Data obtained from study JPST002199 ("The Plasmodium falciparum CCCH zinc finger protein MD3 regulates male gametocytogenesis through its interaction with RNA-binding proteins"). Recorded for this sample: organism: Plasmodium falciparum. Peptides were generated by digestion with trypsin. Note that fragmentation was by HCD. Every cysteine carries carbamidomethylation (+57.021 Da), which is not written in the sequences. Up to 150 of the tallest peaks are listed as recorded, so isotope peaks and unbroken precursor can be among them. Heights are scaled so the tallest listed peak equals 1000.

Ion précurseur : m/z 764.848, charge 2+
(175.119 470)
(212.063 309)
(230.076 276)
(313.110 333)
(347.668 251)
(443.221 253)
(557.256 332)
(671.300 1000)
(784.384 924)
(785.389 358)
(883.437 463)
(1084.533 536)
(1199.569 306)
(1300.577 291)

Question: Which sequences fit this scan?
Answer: DNTNSNVINNHMR
How sure: 99%
Alternatives: none

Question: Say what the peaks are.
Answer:
175.119 y1
212.063 b2-H2O
230.076 b2
313.110 b3-H2O
443.221 y3
557.256 y4
671.300 y5
784.384 y6
785.389 y6 isotope
883.437 y7
1084.533 y9

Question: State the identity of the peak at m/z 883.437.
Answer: The peak at m/z 883.437 comes from y7, that is, the last 7 residues (VINNHMR), charge 1+.